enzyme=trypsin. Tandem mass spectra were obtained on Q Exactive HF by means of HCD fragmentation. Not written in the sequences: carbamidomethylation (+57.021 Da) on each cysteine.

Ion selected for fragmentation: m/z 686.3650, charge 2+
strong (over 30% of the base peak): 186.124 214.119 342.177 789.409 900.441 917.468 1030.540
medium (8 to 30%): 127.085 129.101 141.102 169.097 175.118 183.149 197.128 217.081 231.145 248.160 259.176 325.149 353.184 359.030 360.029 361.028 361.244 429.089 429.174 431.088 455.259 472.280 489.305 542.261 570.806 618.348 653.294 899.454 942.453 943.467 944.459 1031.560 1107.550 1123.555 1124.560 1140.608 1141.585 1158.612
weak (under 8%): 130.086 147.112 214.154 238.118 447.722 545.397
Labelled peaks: 129.10 = y1-H2O, 130.09 = y1-NH3, 147.11 = y1, 186.12 = a2, 214.12 = b2, 248.16 = y2, 325.15 = b3-NH3, 342.18 = b3, 361.24 = y3, 429.17 = int(QGNE), 455.26 = b4, 472.28 = y4-NH3, 489.31 = y4, 570.81 = y10-H2O++, 618.35 = y5, 789.41 = y7, 899.45 = y8-H2O, 900.44 = y8-NH3, 917.47 = y8, 1030.54 = y9, 1107.55 = b10-NH3, 1124.56 = b10, 1140.61 = y10-H2O, 1141.59 = y10-NH3, 1158.61 = y10
Suggested sequence: NVQLQGNEQITK
Match probability: 0.99
Modifications: none; Precursor mass error: +0.0 ppm; Matched intensity: 65%; Cleavages seen: 9 of 11; Residues the ladder does not order: N1-V2, G6-N7